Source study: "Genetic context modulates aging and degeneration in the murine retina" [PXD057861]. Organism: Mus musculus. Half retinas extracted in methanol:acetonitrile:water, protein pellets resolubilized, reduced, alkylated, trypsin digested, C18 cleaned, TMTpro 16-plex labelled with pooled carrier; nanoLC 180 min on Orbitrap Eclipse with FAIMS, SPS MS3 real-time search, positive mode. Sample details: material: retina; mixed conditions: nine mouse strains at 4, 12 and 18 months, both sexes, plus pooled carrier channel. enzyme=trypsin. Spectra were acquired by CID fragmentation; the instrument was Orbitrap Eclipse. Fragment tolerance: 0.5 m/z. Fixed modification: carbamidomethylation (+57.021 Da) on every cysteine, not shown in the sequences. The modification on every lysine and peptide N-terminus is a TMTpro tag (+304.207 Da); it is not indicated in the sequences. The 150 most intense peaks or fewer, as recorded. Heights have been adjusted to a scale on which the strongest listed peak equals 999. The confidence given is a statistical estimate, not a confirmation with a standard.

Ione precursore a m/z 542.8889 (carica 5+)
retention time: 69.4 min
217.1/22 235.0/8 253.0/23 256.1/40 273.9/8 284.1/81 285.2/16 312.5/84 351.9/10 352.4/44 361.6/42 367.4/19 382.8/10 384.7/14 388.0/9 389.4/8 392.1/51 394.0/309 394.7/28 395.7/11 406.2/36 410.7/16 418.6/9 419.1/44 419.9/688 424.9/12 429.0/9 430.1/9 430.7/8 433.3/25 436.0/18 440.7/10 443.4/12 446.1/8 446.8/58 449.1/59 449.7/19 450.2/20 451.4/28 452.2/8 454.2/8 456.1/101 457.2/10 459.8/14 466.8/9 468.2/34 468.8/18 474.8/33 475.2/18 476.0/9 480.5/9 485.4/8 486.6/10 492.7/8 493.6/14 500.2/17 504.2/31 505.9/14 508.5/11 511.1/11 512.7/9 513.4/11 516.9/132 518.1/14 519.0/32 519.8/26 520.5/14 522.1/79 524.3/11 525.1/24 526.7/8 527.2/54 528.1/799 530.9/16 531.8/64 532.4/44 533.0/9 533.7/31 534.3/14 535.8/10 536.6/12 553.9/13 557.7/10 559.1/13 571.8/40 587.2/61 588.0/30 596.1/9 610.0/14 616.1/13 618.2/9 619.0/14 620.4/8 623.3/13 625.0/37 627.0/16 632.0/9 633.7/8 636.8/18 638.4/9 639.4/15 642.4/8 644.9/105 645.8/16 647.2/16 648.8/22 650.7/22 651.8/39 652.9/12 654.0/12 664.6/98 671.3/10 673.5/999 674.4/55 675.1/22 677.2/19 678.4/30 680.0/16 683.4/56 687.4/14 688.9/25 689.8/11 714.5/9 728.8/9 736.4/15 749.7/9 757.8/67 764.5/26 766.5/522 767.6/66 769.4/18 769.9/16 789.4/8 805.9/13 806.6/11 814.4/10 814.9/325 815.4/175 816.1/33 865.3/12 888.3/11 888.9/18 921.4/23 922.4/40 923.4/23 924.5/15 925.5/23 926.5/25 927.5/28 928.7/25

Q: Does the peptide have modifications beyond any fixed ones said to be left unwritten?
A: The answer is no.

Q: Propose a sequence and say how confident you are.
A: TKPFPWGDGNHTLFHNPH
ID confidence: 99%

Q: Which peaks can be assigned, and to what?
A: 673.5 is y12++; 419.9 is b2++; 766.5 is y13++; 814.9 is y14++; 644.9 is y11++; 664.6 is y12-H2O++ or y12-NH3++; 406.2 is b1+; 504.2 is y4+; 764.5 is y6+